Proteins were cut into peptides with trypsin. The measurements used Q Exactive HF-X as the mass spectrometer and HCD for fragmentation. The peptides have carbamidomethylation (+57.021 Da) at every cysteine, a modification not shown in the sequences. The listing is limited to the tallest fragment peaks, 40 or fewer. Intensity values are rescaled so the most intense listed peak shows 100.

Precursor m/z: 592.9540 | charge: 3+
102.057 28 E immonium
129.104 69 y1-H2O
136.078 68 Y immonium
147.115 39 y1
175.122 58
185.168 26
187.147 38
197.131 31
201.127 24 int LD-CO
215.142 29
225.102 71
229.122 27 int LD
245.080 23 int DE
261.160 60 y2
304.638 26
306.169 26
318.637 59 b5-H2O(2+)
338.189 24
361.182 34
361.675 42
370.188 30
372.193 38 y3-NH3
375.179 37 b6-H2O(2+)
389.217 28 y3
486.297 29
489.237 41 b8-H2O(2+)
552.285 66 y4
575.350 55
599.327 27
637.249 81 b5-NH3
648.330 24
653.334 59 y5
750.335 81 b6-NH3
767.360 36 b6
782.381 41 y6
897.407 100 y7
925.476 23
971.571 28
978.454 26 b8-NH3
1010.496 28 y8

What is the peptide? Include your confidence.
QLDHCLLDETYQNK
Chance of being right: 99%

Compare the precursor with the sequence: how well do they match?
+14.2 ppm, based on a calculated m/z of 592.9456.